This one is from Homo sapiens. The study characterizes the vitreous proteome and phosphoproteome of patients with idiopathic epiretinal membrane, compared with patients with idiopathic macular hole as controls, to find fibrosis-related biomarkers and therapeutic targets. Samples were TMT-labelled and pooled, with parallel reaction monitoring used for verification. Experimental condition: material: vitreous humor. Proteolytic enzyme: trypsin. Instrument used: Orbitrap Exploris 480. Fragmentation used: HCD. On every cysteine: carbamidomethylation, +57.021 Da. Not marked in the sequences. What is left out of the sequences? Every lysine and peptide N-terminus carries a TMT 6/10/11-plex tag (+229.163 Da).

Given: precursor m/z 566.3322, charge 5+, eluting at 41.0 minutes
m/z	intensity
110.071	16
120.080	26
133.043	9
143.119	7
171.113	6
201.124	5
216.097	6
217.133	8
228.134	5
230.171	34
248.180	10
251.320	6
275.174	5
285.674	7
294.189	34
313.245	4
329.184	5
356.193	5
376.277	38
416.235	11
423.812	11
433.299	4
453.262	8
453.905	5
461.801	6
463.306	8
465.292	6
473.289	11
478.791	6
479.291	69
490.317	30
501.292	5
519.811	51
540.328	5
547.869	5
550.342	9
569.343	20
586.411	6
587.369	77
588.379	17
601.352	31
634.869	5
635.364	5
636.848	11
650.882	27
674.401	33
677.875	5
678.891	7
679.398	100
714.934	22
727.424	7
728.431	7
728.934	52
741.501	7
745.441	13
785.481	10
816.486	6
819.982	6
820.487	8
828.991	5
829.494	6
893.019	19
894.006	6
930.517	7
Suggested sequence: GQ(deam)PSKPFVGVLSAGINAASPNK
Reliability: almost certain
Modifications: deamidation on Q2 | Molecular formula: C119[13C]12H214N29[15N]3O36 | Theoretical neutral mass: 2826.6212 Da | Source protein: Maltose/maltodextrin-binding periplasmic protein (malE, P0AEX9) | Position in protein: 278-299 | Species: Escherichia coli | Stretches of unproven order: G1-Q2, P3-K5, P6-F7, A13-G14
Peak labels: 376.277 [y_1 +K], 490.317 [y_2 +N], 587.369 [y_3 +P], 294.189 [y_3++], 674.401 [y_4 +S], 745.441 [y_5 +A], 816.486 [y_6 +A], 930.517 [y_7 +N], 416.235 [b_2 +GQ(deam)], 479.291 [b_5++ +PSK], 601.352 [b_7++ +PF], 650.882 [b_8++ +V], 679.398 [b_9++ +G], 728.934 [b_10++ +V], 785.481 [b_11++ +L], 828.991 [b_12++ +S], 893.019 [b_14++ +AG], 473.289 [y_2-NH3], 285.674 [y_3-NH3++], 727.424 [y_5-H2O], 677.875 [y_12-NH3++], 819.982 [b_12-H2O++], 820.487 [b_12-NH3++], 143.119 [int(GI-CO)], 171.113 [int(GI)], 201.124 [int(LS)], 216.097 [int(SAG)], 228.134 [int(IN)], 329.184 [int(LSAG)], 356.193 [int(AGIN)], 120.080 [immonium F], 230.171 [tag ion], 829.494 [b_12++ isotope]